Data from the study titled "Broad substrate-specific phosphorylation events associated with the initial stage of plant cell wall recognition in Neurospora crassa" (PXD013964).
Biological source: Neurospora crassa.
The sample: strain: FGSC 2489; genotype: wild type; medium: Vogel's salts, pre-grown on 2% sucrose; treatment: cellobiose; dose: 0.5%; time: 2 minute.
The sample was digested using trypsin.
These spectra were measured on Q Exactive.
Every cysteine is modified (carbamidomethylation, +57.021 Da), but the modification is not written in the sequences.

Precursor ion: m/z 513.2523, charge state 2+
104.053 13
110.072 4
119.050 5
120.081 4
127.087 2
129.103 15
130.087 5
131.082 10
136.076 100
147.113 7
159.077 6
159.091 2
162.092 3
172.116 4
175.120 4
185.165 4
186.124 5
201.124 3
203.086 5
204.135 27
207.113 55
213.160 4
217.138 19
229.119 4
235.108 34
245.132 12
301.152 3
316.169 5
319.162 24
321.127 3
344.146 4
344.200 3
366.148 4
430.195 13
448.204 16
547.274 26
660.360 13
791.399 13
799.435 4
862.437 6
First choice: YAMIVEDGK
Reliability: 99%
Mods: none | Bonds covered: 8 of 8 | Protein: AhpC/TSA family protein (NCU06880, Q7S3H3) | Protein positions: 165-173
Interpreted peaks:
147.11 → y1
204.14 → y2
319.16 → y3
448.20 → y4
547.27 → y5
660.36 → y6
791.40 → y7
862.44 → y8
235.11 → b2
366.15 → b3
129.10 → y1-H2O
130.09 → y1-NH3
186.12 → y2-H2O
301.15 → y3-H2O
430.20 → y4-H2O
207.11 → a2
185.17 → internal-IV-CO
201.12 → internal-VE-CO
203.09 → internal-AM
213.16 → internal-IV
217.14 → internal-MI-CO
229.12 → internal-VE
245.13 → internal-MI
316.17 → internal-AMI
344.15 → internal-VED
344.20 → internal-MIV
104.05 → imm M
136.08 → imm Y